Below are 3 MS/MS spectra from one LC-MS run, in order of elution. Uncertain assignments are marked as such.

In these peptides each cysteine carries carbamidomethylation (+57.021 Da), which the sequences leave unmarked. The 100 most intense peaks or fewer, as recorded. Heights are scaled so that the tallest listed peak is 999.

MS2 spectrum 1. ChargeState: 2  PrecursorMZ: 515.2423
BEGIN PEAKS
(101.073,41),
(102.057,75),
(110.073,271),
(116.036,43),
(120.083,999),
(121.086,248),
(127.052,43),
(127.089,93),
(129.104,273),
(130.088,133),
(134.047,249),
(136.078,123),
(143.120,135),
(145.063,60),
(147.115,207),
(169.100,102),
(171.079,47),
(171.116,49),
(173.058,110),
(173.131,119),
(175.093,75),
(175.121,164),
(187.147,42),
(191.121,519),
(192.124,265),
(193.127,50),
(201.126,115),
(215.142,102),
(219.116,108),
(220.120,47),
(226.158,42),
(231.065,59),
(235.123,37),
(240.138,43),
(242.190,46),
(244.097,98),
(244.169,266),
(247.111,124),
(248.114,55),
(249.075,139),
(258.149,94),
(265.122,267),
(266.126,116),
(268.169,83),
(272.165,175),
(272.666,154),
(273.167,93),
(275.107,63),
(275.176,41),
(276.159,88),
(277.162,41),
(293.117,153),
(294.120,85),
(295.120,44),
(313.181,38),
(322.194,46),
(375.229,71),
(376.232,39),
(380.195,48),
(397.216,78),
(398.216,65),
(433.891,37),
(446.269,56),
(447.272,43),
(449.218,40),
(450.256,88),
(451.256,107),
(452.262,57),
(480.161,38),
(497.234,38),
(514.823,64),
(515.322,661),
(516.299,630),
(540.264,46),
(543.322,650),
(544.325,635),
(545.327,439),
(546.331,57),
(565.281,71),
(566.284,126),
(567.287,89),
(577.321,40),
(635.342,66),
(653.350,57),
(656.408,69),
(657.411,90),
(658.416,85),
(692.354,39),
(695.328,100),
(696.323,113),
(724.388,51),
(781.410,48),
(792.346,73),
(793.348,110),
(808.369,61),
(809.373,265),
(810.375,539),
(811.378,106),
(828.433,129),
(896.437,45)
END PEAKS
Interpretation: FGPHTLAGDD (0.80)
Measured neutral mass: 1028.470 Da
Interpreted peaks:
mz,ion
110.073,imm H
116.036,y1-H2O
120.083,imm F
121.086,imm F iso1
134.047,y1
231.065,y2-H2O
244.097,int. AGD
249.075,y2
540.264,b5
577.321,int. PHTLAG
635.342,b6-H2O
653.350,b6
724.388,b7
781.410,b8
896.437,b9

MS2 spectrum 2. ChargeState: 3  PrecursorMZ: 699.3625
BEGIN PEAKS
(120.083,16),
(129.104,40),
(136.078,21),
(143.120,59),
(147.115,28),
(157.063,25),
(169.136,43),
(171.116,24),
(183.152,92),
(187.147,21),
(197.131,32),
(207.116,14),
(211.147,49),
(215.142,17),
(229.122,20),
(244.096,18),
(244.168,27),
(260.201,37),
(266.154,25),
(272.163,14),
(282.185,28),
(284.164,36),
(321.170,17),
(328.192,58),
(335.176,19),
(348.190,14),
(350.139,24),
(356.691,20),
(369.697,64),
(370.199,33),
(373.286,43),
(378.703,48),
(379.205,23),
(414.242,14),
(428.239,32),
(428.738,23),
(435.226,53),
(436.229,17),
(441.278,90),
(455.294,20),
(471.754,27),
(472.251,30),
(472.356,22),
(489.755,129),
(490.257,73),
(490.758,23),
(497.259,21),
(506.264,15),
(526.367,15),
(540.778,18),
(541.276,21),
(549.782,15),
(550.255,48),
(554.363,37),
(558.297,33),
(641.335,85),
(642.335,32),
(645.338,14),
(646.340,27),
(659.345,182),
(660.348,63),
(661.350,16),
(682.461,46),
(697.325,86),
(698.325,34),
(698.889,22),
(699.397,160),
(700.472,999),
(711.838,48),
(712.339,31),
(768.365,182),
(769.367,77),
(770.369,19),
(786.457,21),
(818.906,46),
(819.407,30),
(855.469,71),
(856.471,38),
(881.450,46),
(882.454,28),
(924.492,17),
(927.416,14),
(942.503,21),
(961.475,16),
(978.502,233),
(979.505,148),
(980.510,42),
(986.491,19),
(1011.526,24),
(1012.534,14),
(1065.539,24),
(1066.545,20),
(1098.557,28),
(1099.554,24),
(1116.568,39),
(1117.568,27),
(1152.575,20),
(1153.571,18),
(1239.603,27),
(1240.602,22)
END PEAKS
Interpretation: KATDAATPVSSSPIAFDSNSK at M+2 (0.99)
Intensity explained: 56% | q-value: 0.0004 | Measured neutral mass: 2095.066 Da (M+2 peak)
Interpreted peaks:
mz,ion
120.083,imm F
129.104,y1-H2O
147.115,y1
169.136,int. PV-CO
183.152,int. PI-CO
197.131,int. PV
211.147,int. PI
282.185,int. PIA
284.164,b3-NH3
321.170,b7-H2O++
348.190,y3
350.139,int. FDS
369.697,b8-H2O++
370.199,b8-H2O++ iso1
378.703,b8++
379.205,b8++ iso1
428.239,b9++
428.738,b9++ iso1
435.226,y4
436.229,y4 iso1
471.754,b10++
489.755,y9++
490.257,y9++ iso1
490.758,y9++ iso2
506.264,b11-H2O++
549.782,b12-H2O++
550.255,y5
558.297,b6
641.335,b7-H2O
642.335,b7-H2O iso1
659.345,b7
660.348,b7 iso1
661.350,b7 iso2
697.325,y6
698.325,y6 iso1
768.365,y7
769.367,y7 iso1
770.369,y7 iso2
855.469,b9
856.471,b9 iso1
881.450,y8
882.454,y8 iso1
924.492,b10-H2O
942.503,b10
961.475,y9-NH3
978.502,y9
979.505,y9 iso1
980.510,y9 iso2
1011.526,b11-H2O
1012.534,b11-H2O iso1
1065.539,y10
1066.545,y10 iso1
1098.557,b12-H2O
1099.554,b12-H2O iso1
1116.568,b12
1117.568,b12 iso1
1152.575,y11
1153.571,y11 iso1
1239.603,y12
1240.602,y12 iso1

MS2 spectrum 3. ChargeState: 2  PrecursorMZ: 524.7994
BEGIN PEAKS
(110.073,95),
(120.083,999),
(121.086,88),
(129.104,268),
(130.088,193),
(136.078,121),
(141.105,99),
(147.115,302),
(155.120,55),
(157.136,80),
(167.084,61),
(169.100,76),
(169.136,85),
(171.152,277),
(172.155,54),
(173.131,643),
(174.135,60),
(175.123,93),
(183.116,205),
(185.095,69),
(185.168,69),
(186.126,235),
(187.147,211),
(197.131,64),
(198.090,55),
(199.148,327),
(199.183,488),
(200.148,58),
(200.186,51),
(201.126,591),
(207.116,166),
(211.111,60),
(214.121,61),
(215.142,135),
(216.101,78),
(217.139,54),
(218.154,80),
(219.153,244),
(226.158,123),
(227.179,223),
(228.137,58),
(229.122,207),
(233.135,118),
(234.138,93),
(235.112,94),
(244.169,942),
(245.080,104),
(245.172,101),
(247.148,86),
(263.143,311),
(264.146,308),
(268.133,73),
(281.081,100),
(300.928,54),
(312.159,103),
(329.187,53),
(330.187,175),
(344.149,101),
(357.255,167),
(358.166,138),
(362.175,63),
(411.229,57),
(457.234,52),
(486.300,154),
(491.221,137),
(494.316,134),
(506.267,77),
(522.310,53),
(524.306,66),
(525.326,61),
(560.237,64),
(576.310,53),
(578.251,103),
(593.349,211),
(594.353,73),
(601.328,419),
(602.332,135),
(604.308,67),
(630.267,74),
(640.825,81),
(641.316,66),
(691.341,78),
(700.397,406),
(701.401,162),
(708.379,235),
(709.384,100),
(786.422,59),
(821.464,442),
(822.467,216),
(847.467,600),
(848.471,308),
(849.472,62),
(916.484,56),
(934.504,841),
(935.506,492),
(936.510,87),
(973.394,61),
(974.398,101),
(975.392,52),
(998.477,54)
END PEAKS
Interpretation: ISFVDELPK at M+1 (0.99)
Intensity explained: 57% | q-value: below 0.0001 | Measured neutral mass: 1047.584 Da (M+1 peak)
Interpreted peaks:
mz,ion
120.083,imm F
121.086,imm F iso1
129.104,y1-H2O
130.088,y1-NH3
147.115,y1
173.131,a2
174.135,a2 iso1
183.116,b2-H2O
201.126,b2
207.116,int. SF-CO
219.153,int. FV-CO
226.158,y2-H2O
235.112,int. SF
244.169,y2
245.080,int. DE
245.172,y2 iso1
247.148,int. FV
330.187,b3-H2O
344.149,int. VDE
357.255,y3
358.166,int. DEL
362.175,int. FVD
457.234,int. VDEL
486.300,y4
491.221,int. FVDE
601.328,y5
602.332,y5 iso1
691.341,b6
700.397,y6
701.401,y6 iso1
847.467,y7
848.471,y7 iso1
849.472,y7 iso2
916.484,y8-H2O
934.504,y8
935.506,y8 iso1
936.510,y8 iso2

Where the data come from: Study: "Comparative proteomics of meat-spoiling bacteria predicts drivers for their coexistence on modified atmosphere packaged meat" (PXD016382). Sample conditions: material: bacterial cells; medium: meat simulation medium; time: exponential growth phase. The digestion used trypsin. Instrument: Q Exactive HF-X (fragmentation by HCD).